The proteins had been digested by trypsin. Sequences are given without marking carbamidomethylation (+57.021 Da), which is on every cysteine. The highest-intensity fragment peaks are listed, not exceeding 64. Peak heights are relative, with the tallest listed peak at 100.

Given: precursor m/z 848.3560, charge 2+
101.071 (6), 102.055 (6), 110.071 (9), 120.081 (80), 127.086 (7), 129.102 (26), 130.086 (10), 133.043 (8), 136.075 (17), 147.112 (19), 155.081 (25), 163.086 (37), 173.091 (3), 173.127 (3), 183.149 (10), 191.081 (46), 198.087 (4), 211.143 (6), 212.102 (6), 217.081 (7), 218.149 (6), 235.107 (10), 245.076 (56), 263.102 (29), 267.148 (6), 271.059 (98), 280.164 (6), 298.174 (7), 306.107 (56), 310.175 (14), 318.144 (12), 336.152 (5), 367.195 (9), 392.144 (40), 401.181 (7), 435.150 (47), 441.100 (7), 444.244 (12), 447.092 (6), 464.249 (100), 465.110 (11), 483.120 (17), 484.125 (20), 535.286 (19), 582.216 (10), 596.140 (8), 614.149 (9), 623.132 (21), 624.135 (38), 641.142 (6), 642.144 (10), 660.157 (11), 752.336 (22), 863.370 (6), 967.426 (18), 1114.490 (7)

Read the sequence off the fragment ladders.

Precursor m/z = 848.3560, charge = 2+, neutral mass = 1694.697 Da.

With water plus a proton (19.018) as the starting point, the y ladder from the C-terminus reads:
y1 147.112: +128.094 = K
y2 310.175: +163.063 = Y
y3 367.195: +57.020 = G
y4 464.249: +97.054 = P
y5 535.286: +71.037 = A
y7 752.336: +217.050 = a gap consistent with C(+57.02) + G
y9 967.426: +215.090 = a gap consistent with N + T, or Q + S
y10 1114.490: +147.064 = F
Interval from the last y ion to the full peptide (MH+): 581.21 = a gap, left open

b ions, from the N-terminus, starting at a proton (1.007):
b1 191.081: +190.074 = F with the terminal +43.01
b2 306.107: +115.026 = D
b3 435.150: +129.043 = E
b4 582.216: +147.066 = F

Together the steps give [Carbamyl]-FDEFF<215.090><217.050>APGYK, with each open stretch written as its mass.

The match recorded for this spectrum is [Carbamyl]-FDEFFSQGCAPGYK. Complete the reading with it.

SQ accounts for the 215.090 gap (calc. 215.091).
GC[Carbamidomethyl] accounts for the 217.050 gap (calc. 217.052).
The peptide's calculated mass is 1694.704 Da.

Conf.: 90%
Peak annotations:
imm(Q) 101.071
imm(E) 102.055
imm(F) 120.081
internal PG-CO 127.086
y1-H2O 129.102
y1-NH3 130.086
imm(C(cam)) 133.043
imm(Y) 136.075
y1 147.112
internal PG 155.081
a1 163.086
b1 191.081
internal DE-CO 217.081
internal FS 235.107
internal DE 245.076
b2 306.107
y2 310.175
internal PGY 318.144
y3 367.195
internal DEF 392.144
b3 435.150
y4 464.249
y5 535.286
b4 582.216
y7 752.336
y8-NH3 863.370
y9 967.426
y10 1114.490